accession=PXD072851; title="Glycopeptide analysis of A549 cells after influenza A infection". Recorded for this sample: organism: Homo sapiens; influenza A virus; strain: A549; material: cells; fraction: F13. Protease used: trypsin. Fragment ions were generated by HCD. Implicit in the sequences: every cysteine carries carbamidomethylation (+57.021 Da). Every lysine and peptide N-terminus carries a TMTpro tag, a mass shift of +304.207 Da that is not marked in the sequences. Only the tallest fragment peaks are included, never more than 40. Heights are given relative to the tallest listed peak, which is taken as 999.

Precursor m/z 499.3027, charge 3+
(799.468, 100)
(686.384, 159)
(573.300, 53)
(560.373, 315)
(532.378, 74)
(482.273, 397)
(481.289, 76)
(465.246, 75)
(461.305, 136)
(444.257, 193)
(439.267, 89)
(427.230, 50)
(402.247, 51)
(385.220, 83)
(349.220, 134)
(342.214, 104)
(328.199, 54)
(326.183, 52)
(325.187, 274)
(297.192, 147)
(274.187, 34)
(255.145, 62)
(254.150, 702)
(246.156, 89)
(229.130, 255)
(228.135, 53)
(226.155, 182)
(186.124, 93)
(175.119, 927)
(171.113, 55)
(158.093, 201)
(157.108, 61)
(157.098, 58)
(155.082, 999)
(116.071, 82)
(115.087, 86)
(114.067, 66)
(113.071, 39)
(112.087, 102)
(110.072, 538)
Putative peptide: VGVHLLEPATR
Match confidence: 98%
Elemental formula: C61[13C]7H115N17[15N]2O18
Share of listed intensity explained: 42%
Bonds covered: 7 of 10
Order taken from the database: V1-G2, P8-T10
Ion assignments:
m/z 110.072: immonium H
m/z 112.087: immonium R-NH3
m/z 157.108: y1-H2O+
m/z 158.093: y1-NH3+
m/z 175.119: y1+
m/z 349.220: b4++
m/z 427.230: y4-NH3+
m/z 444.257: y4+
m/z 461.305: b2+
m/z 532.378: a3+
m/z 560.373: b3+
m/z 573.300: y5+
m/z 686.384: y6+
m/z 799.468: y7+